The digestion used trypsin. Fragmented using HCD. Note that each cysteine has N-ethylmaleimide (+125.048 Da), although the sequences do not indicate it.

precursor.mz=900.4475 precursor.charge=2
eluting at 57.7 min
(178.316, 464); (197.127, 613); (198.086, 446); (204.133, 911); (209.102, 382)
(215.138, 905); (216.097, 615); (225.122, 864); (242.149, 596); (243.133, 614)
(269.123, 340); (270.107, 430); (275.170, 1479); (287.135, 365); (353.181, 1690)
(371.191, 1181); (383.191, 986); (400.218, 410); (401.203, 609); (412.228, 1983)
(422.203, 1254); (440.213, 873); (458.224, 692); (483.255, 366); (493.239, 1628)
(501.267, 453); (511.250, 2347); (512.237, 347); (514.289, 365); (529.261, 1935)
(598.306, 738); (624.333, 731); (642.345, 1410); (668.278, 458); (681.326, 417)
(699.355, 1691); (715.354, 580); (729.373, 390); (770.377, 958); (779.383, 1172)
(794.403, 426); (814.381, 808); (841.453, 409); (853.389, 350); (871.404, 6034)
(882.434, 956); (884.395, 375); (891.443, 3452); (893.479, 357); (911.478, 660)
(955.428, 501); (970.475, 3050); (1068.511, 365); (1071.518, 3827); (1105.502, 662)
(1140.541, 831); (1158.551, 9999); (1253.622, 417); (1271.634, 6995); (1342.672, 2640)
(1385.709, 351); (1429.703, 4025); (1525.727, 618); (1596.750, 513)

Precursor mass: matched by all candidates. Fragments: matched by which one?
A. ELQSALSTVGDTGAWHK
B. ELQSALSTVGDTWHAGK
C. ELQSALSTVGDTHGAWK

B. Tally of matched b and y ions: 18 for A, 23 for B and 18 for C.

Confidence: 0.99
Marked peaks:
198.09 internal QS-H2O
204.13 y2
209.10 internal HA
215.14 a2
216.10 internal QS
225.12 b2-H2O
242.15 internal LQ
243.13 b2
269.12 internal QSA-H2O
275.17 y3
287.14 internal QSA
353.18 b3-H2O
371.19 b3
400.22 internal LQSA
412.23 y4
440.21 b4-H2O
458.22 b4
501.27 a5
511.25 b5-H2O
512.24 b5-NH3
529.26 b5
598.31 y5
624.33 b6-H2O
642.35 b6
699.36 y6
715.35 y14^2
729.37 b7
770.38 y15-H2O^2
779.38 y15^2
814.38 y7
853.39 y8-H2O
871.40 y8
891.44 precursor-H2O^2
911.48 b9-H2O
970.48 y9
1071.52 y10
1140.54 y11-H2O
1158.55 y11
1253.62 y12-H2O
1271.63 y12
1342.67 y13
1429.70 y14
1525.73 b14
1596.75 b15